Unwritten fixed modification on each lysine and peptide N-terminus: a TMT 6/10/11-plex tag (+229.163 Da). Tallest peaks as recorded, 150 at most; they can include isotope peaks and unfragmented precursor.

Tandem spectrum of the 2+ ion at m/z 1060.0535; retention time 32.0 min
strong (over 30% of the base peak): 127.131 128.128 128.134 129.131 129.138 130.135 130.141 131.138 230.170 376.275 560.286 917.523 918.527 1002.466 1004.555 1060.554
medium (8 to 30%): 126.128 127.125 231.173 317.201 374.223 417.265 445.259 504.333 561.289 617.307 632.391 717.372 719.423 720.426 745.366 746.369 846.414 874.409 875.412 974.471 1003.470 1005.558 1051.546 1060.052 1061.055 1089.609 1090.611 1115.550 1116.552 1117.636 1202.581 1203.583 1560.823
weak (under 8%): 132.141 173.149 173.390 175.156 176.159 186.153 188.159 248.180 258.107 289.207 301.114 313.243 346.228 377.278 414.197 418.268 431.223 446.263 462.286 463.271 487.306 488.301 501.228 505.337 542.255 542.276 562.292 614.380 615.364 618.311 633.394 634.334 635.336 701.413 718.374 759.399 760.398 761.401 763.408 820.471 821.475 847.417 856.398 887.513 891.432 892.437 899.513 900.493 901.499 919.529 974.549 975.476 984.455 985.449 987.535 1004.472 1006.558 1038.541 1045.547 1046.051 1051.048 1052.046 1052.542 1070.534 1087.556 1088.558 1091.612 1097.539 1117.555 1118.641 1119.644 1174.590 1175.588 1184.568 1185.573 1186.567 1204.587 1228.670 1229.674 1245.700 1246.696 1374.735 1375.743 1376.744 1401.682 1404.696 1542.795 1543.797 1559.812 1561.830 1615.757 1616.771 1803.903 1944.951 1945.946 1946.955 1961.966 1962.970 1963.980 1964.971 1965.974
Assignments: 376.28 is y1 | 504.33 is y2 | 632.39 is y3 | 719.42 is y4 | 820.47 is y5 | 917.52 is y6 | 1004.56 is y7 | 1117.64 is y8 | 1245.70 is y9 | 1374.74 is y10 | 1559.81 is y12 | 317.20 is b1 | 374.22 is b2 | 445.26 is b3 | 560.29 is b4 | 617.31 is b5 | 745.37 is b6 | 874.41 is b7 | 1002.47 is b8 | 1115.55 is b9 | 1202.58 is b10 | 487.31 is y2-NH3 | 614.38 is y3-H2O | 615.36 is y3-NH3 | 701.41 is y4-H2O | 899.51 is y6-H2O | 900.49 is y6-NH3 | 987.54 is y7-NH3 | 1228.67 is y9-NH3 | 1542.80 is y12-NH3 | 542.28 is b4-H2O | 856.40 is b7-H2O | 984.46 is b8-H2O | 1097.54 is b9-H2O | 1184.57 is b10-H2O | 289.21 is a1 | 346.23 is a2 | 417.27 is a3 | 717.37 is a6 | 846.41 is a7 | 974.47 is a8 | 1087.56 is a9 | 1174.59 is a10 | 1051.05 is precursor-H2O++ | 1051.55 is precursor-NH3++ | 1060.05 is precursor++ | 258.11 is int. QE | 301.11 is int. DGQ | 414.20 is int. PTSQ | 542.26 is int. PTSQQ | 230.17 is tag ion | 126.13 is reporter | 127.13 is reporter | 127.13 is reporter | 128.13 is reporter | 128.13 is reporter | 129.13 is reporter | 129.14 is reporter | 130.14 is reporter | 130.14 is reporter | 131.14 is reporter | 132.14 is reporter isotope | 231.17 is tag ion isotope | 377.28 is y1 isotope | 418.27 is a3 isotope | 446.26 is b3 isotope | 505.34 is y2 isotope | 561.29 is b4 isotope | 562.29 is b4 2nd isotope | 618.31 is b5 isotope | 633.39 is y3 isotope | 718.37 is a6 isotope | 720.43 is y4 isotope | 746.37 is b6 isotope | 821.48 is y5 isotope | 847.42 is a7 isotope | 875.41 is b7 isotope | 901.50 is y6-NH3 isotope | 918.53 is y6 isotope | 919.53 is y6 2nd isotope | 975.48 is a8 isotope | 1003.47 is b8 isotope | 1004.47 is b8 2nd isotope | 1005.56 is y7 isotope | 1006.56 is y7 2nd isotope | 1052.05 is precursor-NH3++ isotope | 1052.54 is precursor-NH3++ 2nd isotope | 1088.56 is a9 isotope | 1116.55 is b9 isotope | 1117.56 is b9 2nd isotope | 1118.64 is y8 isotope | 1119.64 is y8 2nd isotope | 1175.59 is a10 isotope | 1185.57 is b10-H2O isotope | 1186.57 is b10-H2O 2nd isotope | 1203.58 is b10 isotope | 1204.59 is b10 2nd isotope | 1229.67 is y9-NH3 isotope | 1246.70 is y9 isotope | 1543.80 is y12-NH3 isotope | 1560.82 is y12 isotope | 1561.83 is y12 2nd isotope
Peptide call: SGADGQEQLSPTSQQK (very high)
Calculated mass: 2118.0959 Da
Bonds covered: 15 of 15
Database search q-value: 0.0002
Residues the ladder does not order: none

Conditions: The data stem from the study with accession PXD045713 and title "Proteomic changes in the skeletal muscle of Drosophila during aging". The biological material was derived from Drosophila melanogaster. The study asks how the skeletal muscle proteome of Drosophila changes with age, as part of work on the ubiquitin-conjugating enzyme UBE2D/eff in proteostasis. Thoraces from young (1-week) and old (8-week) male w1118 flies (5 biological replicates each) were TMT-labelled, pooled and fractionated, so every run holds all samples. Recorded for this sample: run type: fraction series; strain: w1118; material: thorax (skeletal muscle), male; mixed conditions: age 1 week and 8 weeks; fraction: 2. Digested with trypsin. Instrument and fragmentation method: Orbitrap Fusion, HCD.